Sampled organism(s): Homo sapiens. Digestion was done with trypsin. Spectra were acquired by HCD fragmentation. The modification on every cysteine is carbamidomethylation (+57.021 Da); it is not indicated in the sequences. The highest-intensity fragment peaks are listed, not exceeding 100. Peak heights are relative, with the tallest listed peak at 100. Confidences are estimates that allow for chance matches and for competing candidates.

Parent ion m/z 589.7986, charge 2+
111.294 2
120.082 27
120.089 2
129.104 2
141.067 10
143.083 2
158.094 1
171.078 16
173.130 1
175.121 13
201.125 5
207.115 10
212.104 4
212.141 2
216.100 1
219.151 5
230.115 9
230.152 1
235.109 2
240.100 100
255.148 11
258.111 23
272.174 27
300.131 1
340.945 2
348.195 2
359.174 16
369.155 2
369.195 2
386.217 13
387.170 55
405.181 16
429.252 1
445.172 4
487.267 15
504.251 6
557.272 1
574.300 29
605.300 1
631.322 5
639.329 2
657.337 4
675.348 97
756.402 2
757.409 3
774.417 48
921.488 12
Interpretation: [+42.0106]-GASFVTSTNPR
Confidence in the match: 0.99
Runners-up: none in contention
Mods: acetylation on the N-terminus | Chemical formula: C50H79N15O18 | Theoretical neutral mass: 1177.5728 Da | Precursor error: +8.4 ppm | Intensity explained: 90% | Bond coverage: 9 of 10 | Organism: Homo sapiens
Ion assignments: 175.12: y1 +R, 272.17: y2 +P, 386.22: y3 +N, 487.27: y4 +T, 574.30: y5 +S, 675.35: y6 +T, 774.42: y7 +V, 921.49: y8 +F, 171.08: b2 +[+42.0106]-GA, 258.11: b3 +S, 405.18: b4 +F, 504.25: b5 +V, 605.30: b6 +T, 158.09: y1-NH3, 255.15: y2-NH3, 369.20: y3-NH3, 557.27: y5-NH3, 657.34: y6-H2O, 756.40: y7-H2O, 240.10: b3-H2O, 387.17: b4-H2O, 143.08: a2, 230.12: a3, 173.13: VT-CO internal, 201.13: VT internal, 207.12: SF-CO internal, 212.10: NP internal, 216.10: TN internal, 235.11: SF internal, 348.20: FVT internal, 120.08: immonium F